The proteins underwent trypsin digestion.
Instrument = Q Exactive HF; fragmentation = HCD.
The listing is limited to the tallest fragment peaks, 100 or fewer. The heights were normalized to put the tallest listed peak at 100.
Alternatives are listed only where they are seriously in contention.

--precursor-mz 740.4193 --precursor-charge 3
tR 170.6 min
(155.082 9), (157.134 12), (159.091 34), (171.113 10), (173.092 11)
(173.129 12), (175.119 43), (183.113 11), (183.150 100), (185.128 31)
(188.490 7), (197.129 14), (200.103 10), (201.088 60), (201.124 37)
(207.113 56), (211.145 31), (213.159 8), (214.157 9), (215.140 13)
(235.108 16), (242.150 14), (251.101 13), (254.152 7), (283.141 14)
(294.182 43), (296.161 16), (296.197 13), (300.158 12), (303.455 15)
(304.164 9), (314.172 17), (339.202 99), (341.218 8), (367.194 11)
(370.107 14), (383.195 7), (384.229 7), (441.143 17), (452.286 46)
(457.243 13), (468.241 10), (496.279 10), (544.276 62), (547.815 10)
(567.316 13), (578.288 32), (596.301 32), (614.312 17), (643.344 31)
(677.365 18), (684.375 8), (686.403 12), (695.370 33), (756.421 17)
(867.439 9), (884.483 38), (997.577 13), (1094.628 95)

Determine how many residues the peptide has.
20 residues long.

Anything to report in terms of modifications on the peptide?
No.

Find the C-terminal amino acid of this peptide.
Lysine, i.e. K.

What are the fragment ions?
294.182 is y_2; 457.243 is y_3; 544.276 is y_4; 643.344 is y_5; 756.421 is y_6; 884.483 is y_7; 997.577 is y_8; 1094.628 is y_9; 547.815 is y_9++; 201.088 is b_2; 314.172 is b_3; 614.312 is b_6; 296.161 is b_3-H2O; 367.194 is b_4-H2O; 596.301 is b_6-H2O; 695.370 is b_7-H2O; 173.092 is a_2; 339.202 is int. PIQ; 341.218 is int. QLV; 452.286 is int. PIQL

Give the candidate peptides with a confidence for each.
- EALAQTVLAEVPIQLVSYFK (confidence 99%)

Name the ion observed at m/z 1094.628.
Assignment for m/z 1094.628: y_9, i.e. the last 9 residues (PIQLVSYFK), charge 1+.

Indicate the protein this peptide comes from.
C2 domain-containing protein (CPNE1, A0ABI7ZVQ2), residues 576 to 595.

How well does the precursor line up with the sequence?
The computed m/z is 740.4156; the error is therefore +5.0 ppm.

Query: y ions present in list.
y2, y3, y4, y5, y6, y7, y8 and y9.